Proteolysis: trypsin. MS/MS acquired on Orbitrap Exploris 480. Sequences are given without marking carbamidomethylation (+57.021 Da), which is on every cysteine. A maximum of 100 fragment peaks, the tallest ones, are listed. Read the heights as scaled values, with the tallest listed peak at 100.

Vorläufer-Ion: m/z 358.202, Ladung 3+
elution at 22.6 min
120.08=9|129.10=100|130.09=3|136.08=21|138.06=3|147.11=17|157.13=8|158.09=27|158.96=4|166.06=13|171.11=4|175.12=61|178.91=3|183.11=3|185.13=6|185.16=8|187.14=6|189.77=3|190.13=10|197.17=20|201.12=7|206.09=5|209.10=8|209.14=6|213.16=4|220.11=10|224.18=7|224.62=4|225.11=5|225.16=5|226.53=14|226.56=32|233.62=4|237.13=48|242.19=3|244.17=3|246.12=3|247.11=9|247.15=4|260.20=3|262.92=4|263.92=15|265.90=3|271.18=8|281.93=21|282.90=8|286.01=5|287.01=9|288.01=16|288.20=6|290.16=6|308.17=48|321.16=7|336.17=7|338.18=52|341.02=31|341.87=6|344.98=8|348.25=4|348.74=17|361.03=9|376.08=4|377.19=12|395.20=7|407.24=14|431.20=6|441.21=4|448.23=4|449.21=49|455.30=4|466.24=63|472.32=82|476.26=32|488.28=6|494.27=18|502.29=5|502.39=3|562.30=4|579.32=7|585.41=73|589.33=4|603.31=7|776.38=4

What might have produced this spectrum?
VHAVSLQYR, probability 0.99

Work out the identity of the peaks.
| m/z | ion |
|---|---|
| 136.08 | Y immonium |
| 158.09 | y1-17 |
| 175.12 | y1 |
| 209.14 | a2 |
| 225.11 | y3-17^2 |
| 233.62 | y3^2 |
| 237.13 | b2 |
| 290.16 | b3-18 |
| 308.17 | b3 |
| 321.16 | y2-17 |
| 338.18 | y2 |
| 395.20 | int(HAVS) |
| 407.24 | b4 |
| 448.23 | y3-18 |
| 449.21 | y3-17 |
| 466.24 | y3 |
| 476.26 | b5-18 |
| 494.27 | b5 |
| 562.30 | y4-17 |
| 579.32 | y4 |

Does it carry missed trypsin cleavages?
Missed cleavages: none.

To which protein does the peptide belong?
NAD(P)-binding protein (DAEQUDRAFT_726407, A0A165QP48, Daedalea quercina), residues 40 to 48; number of other genes with the same peptide: 2.

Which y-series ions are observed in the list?
y1, y2, y3 and y4.

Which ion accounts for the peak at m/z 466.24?
At m/z 466.24 the ion is y3, which denotes the last 3 residues (QYR), charge 1+.